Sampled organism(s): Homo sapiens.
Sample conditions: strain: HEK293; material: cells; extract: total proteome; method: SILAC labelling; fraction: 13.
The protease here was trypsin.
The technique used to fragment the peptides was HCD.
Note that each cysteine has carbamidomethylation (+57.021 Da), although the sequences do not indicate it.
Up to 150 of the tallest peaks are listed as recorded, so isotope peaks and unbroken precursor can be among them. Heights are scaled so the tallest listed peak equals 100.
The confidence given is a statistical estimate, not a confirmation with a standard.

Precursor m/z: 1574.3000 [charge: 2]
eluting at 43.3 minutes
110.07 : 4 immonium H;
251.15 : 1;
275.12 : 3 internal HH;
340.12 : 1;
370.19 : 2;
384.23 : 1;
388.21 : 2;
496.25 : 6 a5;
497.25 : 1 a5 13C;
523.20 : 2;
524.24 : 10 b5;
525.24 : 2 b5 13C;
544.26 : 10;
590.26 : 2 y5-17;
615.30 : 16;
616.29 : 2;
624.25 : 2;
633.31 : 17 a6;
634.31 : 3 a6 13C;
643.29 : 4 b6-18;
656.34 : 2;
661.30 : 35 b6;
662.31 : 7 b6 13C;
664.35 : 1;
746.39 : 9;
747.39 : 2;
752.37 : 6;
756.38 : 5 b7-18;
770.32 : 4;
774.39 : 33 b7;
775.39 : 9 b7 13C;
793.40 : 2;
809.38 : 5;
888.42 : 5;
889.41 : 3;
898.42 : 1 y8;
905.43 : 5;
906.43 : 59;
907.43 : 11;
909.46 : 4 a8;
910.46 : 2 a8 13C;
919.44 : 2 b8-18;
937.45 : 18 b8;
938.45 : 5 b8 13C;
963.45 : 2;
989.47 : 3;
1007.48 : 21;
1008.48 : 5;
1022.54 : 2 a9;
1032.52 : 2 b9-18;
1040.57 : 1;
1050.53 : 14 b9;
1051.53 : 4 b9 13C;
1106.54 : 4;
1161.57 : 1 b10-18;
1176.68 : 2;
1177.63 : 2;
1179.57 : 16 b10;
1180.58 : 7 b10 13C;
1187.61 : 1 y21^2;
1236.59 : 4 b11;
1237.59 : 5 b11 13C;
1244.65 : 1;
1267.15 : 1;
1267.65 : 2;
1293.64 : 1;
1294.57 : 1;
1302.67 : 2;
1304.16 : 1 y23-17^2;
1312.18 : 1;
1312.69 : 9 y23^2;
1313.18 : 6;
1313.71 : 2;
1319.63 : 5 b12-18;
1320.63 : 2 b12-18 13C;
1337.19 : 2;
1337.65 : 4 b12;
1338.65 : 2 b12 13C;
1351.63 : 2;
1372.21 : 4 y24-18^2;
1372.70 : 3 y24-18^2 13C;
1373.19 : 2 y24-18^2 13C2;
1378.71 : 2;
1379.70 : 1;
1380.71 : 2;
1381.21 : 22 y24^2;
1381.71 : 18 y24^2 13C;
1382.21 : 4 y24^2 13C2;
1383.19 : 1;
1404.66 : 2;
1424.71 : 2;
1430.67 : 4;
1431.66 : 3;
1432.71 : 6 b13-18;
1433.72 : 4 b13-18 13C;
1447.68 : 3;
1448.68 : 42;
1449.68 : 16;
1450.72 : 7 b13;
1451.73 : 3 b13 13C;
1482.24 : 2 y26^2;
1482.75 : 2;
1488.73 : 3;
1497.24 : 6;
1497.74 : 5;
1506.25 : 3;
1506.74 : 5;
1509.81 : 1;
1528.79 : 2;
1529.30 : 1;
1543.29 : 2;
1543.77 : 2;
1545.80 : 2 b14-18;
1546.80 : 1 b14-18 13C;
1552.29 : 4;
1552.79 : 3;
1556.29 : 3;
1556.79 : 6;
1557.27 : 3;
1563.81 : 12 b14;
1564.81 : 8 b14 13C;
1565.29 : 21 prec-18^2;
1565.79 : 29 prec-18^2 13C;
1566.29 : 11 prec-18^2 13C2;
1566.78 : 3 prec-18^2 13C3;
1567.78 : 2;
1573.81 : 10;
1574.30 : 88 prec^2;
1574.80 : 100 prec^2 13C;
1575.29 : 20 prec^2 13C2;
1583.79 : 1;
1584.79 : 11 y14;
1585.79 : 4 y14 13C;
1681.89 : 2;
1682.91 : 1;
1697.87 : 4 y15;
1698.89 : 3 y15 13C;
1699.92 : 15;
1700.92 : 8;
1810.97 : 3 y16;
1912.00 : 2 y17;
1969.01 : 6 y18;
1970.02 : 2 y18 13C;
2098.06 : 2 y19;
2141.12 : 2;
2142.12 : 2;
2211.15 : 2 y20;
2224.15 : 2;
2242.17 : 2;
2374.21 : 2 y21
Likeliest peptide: ALSDHHIYLEGTLLKPNM(+15.99)VTPGHACTQK (high, 90%)
Mods: oxidation on M18
Monoisotopic mass: 3146.5641 Da
Intensity explained: 63%
From protein: Fructose-bisphosphate aldolase A (ALDOA, P04075)
Residues: 216-243